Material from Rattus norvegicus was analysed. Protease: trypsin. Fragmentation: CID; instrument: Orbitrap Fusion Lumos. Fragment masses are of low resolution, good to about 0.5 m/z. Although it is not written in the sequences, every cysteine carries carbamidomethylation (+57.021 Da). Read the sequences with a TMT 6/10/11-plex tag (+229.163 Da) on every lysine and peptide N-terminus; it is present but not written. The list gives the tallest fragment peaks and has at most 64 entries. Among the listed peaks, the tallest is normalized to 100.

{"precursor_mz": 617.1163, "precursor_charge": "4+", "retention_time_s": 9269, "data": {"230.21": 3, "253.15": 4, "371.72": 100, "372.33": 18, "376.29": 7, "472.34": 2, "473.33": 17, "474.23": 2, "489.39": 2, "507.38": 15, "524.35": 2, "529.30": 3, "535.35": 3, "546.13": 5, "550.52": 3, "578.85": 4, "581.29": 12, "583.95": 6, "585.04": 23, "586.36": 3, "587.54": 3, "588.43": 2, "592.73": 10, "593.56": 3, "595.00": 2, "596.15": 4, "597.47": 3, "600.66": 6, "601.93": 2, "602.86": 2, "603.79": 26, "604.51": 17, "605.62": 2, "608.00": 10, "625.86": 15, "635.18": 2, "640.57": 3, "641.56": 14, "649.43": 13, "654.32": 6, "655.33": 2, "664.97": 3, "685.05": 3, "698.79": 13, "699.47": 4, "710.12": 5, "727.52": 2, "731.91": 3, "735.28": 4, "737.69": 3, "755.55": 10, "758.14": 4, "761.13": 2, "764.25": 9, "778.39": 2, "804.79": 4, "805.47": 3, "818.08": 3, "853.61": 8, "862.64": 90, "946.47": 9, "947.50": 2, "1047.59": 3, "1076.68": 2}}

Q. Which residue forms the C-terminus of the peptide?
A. Lysine [K].

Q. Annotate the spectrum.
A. 376.29 = y1 +K, 473.33 = y2 +P, 371.72 = y4++ +LR, 585.04 = y8++, 641.56 = y9++ +L, 710.12 = y10++ +H, 507.38 = y11+++ +T, 818.08 = y12++ +D, 529.30 = b3 +SLV, 946.47 = b8, 1047.59 = b9 +T, 524.35 = b9++, 649.43 = b11++ +HL, 698.79 = b12++ +V, 755.55 = b13++ +L, 862.64 = b15++ +VD, 853.61 = b15-H2O++, 474.23 = y2 13C, 947.50 = b8 13C

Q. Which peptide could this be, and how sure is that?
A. SLVSGGTDTHLVLVDLRPK
Confidence: very strong